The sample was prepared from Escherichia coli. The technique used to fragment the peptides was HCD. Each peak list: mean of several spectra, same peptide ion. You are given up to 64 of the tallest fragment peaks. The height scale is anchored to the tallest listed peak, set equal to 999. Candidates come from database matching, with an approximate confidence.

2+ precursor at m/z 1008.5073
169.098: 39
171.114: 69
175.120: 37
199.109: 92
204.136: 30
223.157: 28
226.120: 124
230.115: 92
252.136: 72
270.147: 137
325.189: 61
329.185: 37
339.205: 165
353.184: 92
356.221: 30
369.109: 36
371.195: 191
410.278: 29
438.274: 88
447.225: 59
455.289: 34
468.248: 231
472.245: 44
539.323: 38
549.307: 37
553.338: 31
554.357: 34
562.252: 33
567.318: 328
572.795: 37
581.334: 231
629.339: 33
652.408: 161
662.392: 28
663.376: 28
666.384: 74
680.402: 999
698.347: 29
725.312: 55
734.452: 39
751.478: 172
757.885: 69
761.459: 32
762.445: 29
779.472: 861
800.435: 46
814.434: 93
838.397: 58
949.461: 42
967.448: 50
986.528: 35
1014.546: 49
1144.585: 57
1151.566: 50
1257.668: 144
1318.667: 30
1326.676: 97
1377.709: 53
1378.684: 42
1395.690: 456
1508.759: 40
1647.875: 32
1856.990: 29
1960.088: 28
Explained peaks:
204.136	y(2) +GK
447.225	y(4) +NE
562.252	y(5) +D
725.312	y(6) +Y
838.397	y(7) +L
967.448	y(8) +E
1151.566	y(10) +AI
1395.690	y(12) +PF
698.347	y(12)(2+)
1508.759	y(13) +I
226.120	b(2) +QP
371.195	b(3) +L[Dioxidation]
353.184	b(3)-H2O
356.221	internal-IEL
Candidates, best first:
  QPL[Dioxidation]HIPFAIELYDNEGK [secure, 98%]
Modifications: dioxidation on L3; Formula: C92H138N22O29; Calculated mass: 2015.0000 Da; Explained intensity: 20%; From protein: Aminopeptidase N (pepN, P04825); Species: Escherichia coli; Residues whose order the peaks leave open: Q1-P2, P6-F7, A8-I9, N14-E15, G16-K17